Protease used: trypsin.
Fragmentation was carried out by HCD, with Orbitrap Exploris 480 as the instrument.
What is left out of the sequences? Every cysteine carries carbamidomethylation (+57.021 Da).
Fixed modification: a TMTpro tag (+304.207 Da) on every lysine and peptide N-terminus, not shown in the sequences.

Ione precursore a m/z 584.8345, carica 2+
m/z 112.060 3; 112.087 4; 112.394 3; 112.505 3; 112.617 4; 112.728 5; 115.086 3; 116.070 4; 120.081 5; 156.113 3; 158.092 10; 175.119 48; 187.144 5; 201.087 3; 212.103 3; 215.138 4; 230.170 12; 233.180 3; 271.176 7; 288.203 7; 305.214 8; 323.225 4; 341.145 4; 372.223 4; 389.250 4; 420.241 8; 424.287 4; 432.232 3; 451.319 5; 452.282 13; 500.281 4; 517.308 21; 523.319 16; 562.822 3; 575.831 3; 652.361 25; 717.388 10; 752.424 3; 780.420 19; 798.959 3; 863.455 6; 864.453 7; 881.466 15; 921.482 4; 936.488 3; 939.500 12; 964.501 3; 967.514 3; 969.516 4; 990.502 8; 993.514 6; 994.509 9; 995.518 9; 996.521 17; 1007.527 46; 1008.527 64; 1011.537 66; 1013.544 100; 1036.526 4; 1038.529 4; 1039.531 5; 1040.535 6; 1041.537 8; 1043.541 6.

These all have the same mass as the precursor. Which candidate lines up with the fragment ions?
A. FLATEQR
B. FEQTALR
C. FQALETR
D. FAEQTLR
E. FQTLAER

D

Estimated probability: 99%
Peak annotations: [(175.119, "y1"), (652.361, "b3"), (517.308, "y4"), (780.420, "b4"), (523.319, "b2"), (881.466, "b5"), (452.282, "b1"), (717.388, "y6"), (158.092, "y1-NH3"), (305.214, "tag ion"), (288.203, "y2"), (271.176, "y2-NH3"), (864.453, "b5-H2O isotope"), (863.455, "b5-H2O"), (120.081, "imm. F"), (424.287, "a1"), (372.223, "y3-NH3"), (389.250, "y3"), (500.281, "y4-NH3"), (112.087, "imm. R-NH3"), (752.424, "a4"), (575.831, "parent-H2O++")]